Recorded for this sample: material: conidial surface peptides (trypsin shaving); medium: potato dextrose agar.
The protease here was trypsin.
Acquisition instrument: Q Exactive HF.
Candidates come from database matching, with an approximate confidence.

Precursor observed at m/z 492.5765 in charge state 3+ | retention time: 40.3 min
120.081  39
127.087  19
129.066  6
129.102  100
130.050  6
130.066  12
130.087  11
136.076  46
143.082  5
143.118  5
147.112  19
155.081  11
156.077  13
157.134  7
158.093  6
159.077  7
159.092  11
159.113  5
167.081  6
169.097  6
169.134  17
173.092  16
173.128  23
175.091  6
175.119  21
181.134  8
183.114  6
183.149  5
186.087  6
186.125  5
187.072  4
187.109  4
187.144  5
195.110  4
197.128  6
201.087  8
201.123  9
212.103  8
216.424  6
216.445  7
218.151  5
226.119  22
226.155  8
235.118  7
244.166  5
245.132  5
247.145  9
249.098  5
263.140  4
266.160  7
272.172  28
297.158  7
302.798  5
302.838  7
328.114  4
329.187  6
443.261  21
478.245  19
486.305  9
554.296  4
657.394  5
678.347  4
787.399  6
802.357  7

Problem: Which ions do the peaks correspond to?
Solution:
* 147.112 = y1
* 218.151 = y2
* 443.261 = y4
* 802.357 = y7
* 158.093 = b2^2
* 478.245 = b3
* 129.102 = y1-H2O
* 130.087 = y1-NH3
* 201.123 = y2-NH3
* 329.187 = y3-NH3
* 554.296 = y5-H2O
* 297.158 = internal-PQA
* 136.076 = immonium Y
* 159.092 = immonium W

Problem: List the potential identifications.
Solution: KWYPVDDEPQAK
How sure: very high, 99%
Could also be: nothing close

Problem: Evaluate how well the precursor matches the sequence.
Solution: Theoretical m/z 492.5770; mass error -1.1 ppm.

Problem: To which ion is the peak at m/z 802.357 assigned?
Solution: The m/z 802.357 peak is y7, meaning the last 7 residues (DDEPQAK), charge 1+.

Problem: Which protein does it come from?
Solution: 60S ribosomal protein L6-B (ALT_8142, A0AAN4TDR9, Aspergillus lentulus), residues 26 to 37.